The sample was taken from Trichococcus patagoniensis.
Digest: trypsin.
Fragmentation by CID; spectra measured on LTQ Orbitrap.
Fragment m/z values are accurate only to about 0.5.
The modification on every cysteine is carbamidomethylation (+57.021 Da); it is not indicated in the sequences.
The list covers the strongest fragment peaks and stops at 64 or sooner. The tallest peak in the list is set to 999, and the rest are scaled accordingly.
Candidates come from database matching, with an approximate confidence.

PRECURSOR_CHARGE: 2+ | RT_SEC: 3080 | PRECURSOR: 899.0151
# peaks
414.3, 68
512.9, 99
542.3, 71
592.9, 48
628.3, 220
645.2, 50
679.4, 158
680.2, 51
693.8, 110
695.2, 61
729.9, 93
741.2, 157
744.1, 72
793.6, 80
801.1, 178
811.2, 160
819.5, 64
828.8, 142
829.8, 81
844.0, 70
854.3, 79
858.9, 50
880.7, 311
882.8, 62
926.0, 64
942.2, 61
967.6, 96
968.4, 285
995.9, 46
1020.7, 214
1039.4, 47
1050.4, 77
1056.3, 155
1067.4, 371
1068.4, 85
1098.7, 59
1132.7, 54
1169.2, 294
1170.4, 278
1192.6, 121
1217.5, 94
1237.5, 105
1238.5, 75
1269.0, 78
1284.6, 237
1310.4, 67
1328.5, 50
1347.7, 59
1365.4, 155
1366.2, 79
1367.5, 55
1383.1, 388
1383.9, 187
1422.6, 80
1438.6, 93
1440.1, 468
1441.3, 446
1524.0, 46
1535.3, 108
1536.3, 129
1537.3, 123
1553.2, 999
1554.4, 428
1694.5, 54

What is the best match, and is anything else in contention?
LGSTEEIVNILDVGIPK
Match probability: 0.99
Other candidates: none

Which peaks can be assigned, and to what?
512.9 is y5 | 628.3 is y6 | 741.2 is y7 | 854.3 is y8 | 968.4 is y9 | 1067.4 is y10 | 1438.6 is y13 | 729.9 is b7 | 1056.3 is b10 | 1284.6 is b12 | 1050.4 is y10-NH3 | 811.2 is b8-H2O | 1039.4 is b10-NH3 | 1365.4 is b13-H2O | 1422.6 is b14-H2O | 1068.4 is y10 iso1 | 1366.2 is b13-H2O iso1

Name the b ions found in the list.
b7, b10 and b12.